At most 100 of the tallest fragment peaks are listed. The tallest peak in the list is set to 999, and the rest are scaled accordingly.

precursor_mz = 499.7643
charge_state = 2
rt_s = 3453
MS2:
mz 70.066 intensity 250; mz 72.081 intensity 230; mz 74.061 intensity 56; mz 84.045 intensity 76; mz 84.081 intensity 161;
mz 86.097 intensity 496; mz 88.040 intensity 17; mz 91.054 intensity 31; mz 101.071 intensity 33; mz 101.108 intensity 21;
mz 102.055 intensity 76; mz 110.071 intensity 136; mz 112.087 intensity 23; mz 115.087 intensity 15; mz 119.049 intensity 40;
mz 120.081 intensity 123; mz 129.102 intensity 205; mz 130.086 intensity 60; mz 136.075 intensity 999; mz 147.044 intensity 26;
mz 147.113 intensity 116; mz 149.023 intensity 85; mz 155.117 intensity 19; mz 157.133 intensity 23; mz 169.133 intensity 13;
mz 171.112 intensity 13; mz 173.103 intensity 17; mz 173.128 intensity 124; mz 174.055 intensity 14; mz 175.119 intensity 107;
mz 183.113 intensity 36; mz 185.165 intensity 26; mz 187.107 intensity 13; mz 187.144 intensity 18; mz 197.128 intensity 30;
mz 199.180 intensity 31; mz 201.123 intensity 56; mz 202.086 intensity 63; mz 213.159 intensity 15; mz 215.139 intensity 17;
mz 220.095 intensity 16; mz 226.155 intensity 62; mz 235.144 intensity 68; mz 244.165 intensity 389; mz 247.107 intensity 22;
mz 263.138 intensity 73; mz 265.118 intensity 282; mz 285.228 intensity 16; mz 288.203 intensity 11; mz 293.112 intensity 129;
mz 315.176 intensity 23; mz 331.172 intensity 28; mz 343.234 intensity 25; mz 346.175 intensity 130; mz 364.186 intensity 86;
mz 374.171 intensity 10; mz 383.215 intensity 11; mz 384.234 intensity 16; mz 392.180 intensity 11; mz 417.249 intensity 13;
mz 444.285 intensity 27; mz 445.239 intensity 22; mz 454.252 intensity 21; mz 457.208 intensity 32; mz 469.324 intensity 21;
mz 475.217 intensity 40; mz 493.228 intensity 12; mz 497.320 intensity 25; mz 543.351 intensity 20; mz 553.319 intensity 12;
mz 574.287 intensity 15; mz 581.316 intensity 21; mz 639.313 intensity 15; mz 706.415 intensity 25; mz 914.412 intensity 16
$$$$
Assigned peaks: y1 = 147.113 | y2 = 244.165 | y3 = 343.234 | y4 = 444.285 | y5 = 543.351 | y6 = 706.415 | b2 = 293.112 | y1-H2O = 129.102 | y1-NH3 = 130.086 | y2-H2O = 226.155 | a2 = 265.118 | internal VP-CO = 169.133 | internal VT-CO = 173.128 | internal VT-H2O = 183.113 | internal VP = 197.128 | internal VT = 201.123 | internal YV-CO = 235.144 | internal YV = 263.138 | internal YVT-H2O = 346.175 | internal YVT = 364.186 | internal EYV-H2O = 374.171 | internal EYV = 392.180 | internal EYVT = 493.228 | imm. P = 70.066 | imm. V = 72.081 | imm. T = 74.061 | imm. E-H2O = 84.045 | imm. K-NH3 = 84.081 | imm. K = 101.108 | imm. E = 102.055 | imm. Y = 136.075
Top candidate: YEYVTVPK (almost certain)
Mods: none; Calculated monoisotopic mass: 997.5120 Da; Precursor error: +2.0 ppm; Explained intensity: 68%; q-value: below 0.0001
Another precursor seems to contribute: RLNLLESDVAAHR (3+, m/z 498.61): y1 = 175.119 | y3 = 383.215 | b3 = 384.234 | y4 = 454.252 | b4 = 497.320 | y5 = 553.319

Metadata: Species of origin: Schistosoma mansoni. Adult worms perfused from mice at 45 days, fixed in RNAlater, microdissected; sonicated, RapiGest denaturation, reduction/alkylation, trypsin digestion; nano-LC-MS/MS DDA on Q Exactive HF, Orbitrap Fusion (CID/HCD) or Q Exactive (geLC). Sample conditions: material: male posterior third (back end); time: adult, 45 days after mouse infection; sex: male. Protein cleavage by trypsin.